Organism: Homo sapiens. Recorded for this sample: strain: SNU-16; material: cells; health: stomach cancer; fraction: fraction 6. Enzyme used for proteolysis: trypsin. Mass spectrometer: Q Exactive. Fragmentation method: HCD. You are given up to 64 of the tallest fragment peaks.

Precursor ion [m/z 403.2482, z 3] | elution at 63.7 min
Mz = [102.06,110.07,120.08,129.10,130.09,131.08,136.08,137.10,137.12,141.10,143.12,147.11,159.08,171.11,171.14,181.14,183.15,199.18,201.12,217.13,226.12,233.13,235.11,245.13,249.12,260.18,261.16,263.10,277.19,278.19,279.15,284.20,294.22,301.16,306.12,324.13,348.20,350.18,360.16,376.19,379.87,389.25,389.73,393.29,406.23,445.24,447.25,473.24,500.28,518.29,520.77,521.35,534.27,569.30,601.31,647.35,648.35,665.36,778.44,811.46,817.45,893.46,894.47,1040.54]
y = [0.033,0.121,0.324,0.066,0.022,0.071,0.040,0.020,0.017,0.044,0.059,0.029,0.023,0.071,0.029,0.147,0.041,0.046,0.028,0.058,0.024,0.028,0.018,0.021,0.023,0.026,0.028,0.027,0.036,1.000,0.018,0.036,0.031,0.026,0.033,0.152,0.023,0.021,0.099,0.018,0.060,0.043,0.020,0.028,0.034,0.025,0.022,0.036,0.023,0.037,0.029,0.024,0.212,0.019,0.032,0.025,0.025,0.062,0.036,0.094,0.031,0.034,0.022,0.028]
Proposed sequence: LGLIPIHADPR[+6.0201]
How sure: 0.99
Chemical formula: C49[13C]6H92N16O14; Calculated mass: 1206.7180 Da; Explained intensity: 52%; Bonds covered: 6 of 10; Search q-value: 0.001; Organism: Homo sapiens; Observed mass: 1206.723 Da
Peak annotations:
181.14 y1
278.19 y2
601.31 y5
301.16 y5²⁺
811.46 y7
406.23 y7²⁺
171.11 b2
284.20 b3
260.18 y2-H2O
261.16 y2-NH3
143.12 a2
324.13 internal-HAD
348.20 internal-PIH
534.27 internal-PIHAD
110.07 Imm-H